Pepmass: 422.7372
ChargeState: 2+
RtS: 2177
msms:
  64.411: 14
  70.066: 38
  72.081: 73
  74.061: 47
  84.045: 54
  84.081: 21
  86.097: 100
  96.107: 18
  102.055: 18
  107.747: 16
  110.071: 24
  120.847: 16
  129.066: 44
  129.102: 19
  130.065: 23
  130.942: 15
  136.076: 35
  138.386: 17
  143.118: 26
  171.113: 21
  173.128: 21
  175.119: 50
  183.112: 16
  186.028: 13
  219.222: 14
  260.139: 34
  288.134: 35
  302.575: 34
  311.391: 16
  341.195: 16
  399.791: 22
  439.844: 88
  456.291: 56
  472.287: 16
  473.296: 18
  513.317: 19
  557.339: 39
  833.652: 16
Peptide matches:
1. TWTPALR 90%
Modified residues: none | Calculated monoisotopic mass: 843.4603 Da | Error: -0.5 ppm | Explained intensity: 34% | Cleavages seen: 3 of 6 | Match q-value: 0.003 | From protein: Phosphoribosylformylglycinamidine synthase (ASPBRDRAFT_118215, A0A1L9UVU0) | Taxon: Aspergillus brasiliensis | Neutral mass: 843.460 Da | Order not fixed by the main ion series: T1-W2, P4-L6
Annotation: 175.119 -> y1, 456.291 -> y4, 557.339 -> y5, 288.134 -> b2, 74.061 -> a1, 260.139 -> a2, 70.066 -> imm. P, 86.097 -> imm. L/I

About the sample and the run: Material from Aspergillus brasiliensis CBS 101740 was analysed. Sample conditions: strain: CBS 101740; material: conidia; treatment: untreated control; dose: 0 J/cm2. The sample was digested using trypsin. Source instrument: Q Exactive HF.